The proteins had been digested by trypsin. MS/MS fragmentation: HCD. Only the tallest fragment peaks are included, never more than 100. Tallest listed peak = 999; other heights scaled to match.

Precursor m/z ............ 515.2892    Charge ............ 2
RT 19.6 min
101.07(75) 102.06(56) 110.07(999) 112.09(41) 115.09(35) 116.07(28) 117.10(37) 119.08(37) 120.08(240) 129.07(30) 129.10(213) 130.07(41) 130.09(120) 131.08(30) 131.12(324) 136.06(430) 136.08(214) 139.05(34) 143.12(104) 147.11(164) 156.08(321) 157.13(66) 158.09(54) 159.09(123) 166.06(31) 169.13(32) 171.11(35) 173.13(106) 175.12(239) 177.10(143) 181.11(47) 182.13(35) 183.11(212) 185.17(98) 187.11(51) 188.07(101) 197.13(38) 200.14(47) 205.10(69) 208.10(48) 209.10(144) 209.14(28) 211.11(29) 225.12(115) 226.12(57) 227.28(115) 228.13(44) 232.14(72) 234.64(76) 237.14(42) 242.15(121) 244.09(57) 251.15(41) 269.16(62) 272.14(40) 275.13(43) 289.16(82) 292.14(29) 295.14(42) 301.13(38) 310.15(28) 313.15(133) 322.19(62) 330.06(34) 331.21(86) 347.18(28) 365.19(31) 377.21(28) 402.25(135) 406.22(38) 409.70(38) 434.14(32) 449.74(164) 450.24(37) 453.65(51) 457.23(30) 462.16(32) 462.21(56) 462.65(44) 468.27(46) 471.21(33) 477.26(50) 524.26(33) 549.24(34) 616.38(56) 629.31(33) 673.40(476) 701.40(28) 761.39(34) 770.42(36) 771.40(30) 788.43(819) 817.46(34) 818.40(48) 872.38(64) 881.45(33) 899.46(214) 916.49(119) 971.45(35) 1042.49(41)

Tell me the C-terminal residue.
R (arginine).

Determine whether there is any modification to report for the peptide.
No, nothing to report.

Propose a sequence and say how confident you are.
LQDGTLLNR - 99%

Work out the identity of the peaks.
imm(Q) (101.07); imm(R-NH3) (112.09); y1-NH3 (158.09); y1 (175.12); b2-NH3 (225.12); b2 (242.15); y2-NH3 (272.14); y2 (289.16); y3 (402.25); y8-H2O++ (449.74); y8-NH3++ (450.24); y5 (616.38); y6 (673.40); y7-H2O (770.42); y7-NH3 (771.40); y7 (788.43); y8-NH3 (899.46); y8 (916.49)

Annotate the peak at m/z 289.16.
You are looking at y2 at m/z 289.16, which corresponds to the last 2 residues (NR), charge 1+.

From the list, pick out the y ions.
y1, y2, y3, y5, y6, y7 and y8.

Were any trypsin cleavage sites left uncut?
No site was missed.

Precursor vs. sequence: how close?
Theoretical m/z = 515.2880, thus error = +2.3 ppm.